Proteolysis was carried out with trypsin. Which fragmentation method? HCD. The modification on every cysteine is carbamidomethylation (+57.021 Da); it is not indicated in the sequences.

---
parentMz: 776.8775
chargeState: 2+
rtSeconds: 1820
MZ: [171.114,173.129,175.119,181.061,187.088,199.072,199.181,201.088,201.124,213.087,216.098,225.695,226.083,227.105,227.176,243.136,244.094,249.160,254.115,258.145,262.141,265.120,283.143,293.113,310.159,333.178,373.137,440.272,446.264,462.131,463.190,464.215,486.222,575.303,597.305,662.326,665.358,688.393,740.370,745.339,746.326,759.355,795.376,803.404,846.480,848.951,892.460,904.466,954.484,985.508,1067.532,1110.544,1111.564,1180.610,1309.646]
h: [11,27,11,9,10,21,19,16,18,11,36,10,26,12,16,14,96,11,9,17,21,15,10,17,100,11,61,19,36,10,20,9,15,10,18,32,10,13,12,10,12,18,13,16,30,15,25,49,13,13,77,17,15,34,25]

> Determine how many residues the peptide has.
13 residues long.

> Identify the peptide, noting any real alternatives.
NEELYTDLEGIEK, probability 99%

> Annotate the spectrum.
171.114 internal GI | 216.098 a(2) | 226.083 b(2)-H2O | 243.136 internal EL | 244.094 b(2) | 258.145 y(2)-H2O | 265.120 internal YT | 373.137 b(3) | 446.264 y(4) | 486.222 b(4) | 575.303 y(5) | 688.393 y(6) | 904.466 y(8) | 1067.532 y(9) | 1180.610 y(10) | 1309.646 y(11)